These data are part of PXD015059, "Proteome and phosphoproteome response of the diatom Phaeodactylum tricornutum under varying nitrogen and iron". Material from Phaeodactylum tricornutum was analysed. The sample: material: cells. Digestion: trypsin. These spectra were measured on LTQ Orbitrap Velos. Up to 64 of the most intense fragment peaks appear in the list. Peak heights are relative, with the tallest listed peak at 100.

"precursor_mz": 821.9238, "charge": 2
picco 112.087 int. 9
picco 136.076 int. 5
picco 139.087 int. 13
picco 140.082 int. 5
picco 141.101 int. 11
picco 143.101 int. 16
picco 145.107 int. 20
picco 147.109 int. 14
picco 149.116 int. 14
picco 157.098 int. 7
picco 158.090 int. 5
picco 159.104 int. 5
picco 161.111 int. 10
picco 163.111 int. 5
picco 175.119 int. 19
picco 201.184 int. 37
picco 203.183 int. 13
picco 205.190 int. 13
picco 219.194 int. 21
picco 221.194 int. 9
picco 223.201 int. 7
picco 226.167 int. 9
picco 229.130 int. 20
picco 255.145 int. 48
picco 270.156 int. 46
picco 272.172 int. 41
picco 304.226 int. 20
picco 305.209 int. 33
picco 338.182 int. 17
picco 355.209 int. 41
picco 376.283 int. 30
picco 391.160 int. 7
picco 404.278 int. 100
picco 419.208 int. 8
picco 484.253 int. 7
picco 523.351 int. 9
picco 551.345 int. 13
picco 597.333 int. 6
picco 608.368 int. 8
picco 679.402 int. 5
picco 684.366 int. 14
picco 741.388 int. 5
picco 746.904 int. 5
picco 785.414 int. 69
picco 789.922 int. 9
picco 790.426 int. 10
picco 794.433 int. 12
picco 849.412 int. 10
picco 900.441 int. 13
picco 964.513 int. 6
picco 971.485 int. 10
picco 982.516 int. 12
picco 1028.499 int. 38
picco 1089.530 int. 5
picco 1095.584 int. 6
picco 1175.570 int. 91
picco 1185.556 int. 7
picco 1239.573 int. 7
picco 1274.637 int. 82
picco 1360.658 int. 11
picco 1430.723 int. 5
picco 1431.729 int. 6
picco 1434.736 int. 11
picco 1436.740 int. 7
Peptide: [iTRAQ8plex]-VFGADTSLEM[Oxidation]PR
Match probability: 99%
Formula: C64[13C]7H115N18[15N]O23S
Mass error: -0.5 ppm
Bond coverage: 10 of 11
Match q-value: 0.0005
Protein match: Uncharacterized protein (PHATRDRAFT_54686, B7G2A6)
Protein positions: 344-355
Species: Phaeodactylum tricornutum
Identified fragments: 112.087 -> imm R-17, 158.090 -> y1-17, 175.119 -> y1, 255.145 -> y2-17, 272.172 -> y2, 355.209 -> y3-64, 376.283 -> a1, 391.160 -> int FGAD, 404.278 -> b1, 419.208 -> y3, 484.253 -> y4-64, 523.351 -> a2, 551.345 -> b2, 597.333 -> y5-64, 608.368 -> b3, 679.402 -> b4, 684.366 -> y6-64, 785.414 -> y7-64, 789.922 -> precursor-64(2+), 790.426 -> precursor-64(2+) isotope, 794.433 -> b5, 849.412 -> y7, 900.441 -> y8-64, 964.513 -> b7-18, 982.516 -> b7, 1028.499 -> y10-64, 1095.584 -> b8, 1175.570 -> y11-64, 1239.573 -> y11